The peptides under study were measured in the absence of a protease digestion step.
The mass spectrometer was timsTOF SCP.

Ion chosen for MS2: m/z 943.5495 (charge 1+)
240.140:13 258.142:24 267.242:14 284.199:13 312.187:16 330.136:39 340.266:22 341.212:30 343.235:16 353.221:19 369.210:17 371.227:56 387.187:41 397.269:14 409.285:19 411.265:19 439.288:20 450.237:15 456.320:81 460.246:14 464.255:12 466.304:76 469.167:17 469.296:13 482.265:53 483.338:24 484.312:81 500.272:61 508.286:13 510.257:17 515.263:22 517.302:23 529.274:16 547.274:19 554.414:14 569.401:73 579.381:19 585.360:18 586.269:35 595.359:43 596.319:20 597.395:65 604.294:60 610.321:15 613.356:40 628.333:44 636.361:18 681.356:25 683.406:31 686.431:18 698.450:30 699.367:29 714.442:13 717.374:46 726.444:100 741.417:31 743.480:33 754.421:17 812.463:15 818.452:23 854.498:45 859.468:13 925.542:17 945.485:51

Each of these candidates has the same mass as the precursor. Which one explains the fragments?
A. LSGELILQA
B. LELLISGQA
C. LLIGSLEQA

C.

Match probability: 99%
Fragment matches: 726.444: b7, 484.312: b5, 456.320: a5, 466.304: b5-H2O, 569.401: a6, 597.395: b6, 604.294: y6, 371.227: LIGS internal, 717.374: y7, 854.498: b8, 387.187: GSLE internal, 586.269: y6-H2O, 698.450: a7, 699.367: y7-H2O, 258.142: IGS internal, 340.266: b3, 579.381: b6-H2O, 547.274: y5, 925.542: p-H2O, 529.274: y5-H2O, 812.463: y8-H2O, 460.246: y4, 397.269: b4, 284.199: LIG internal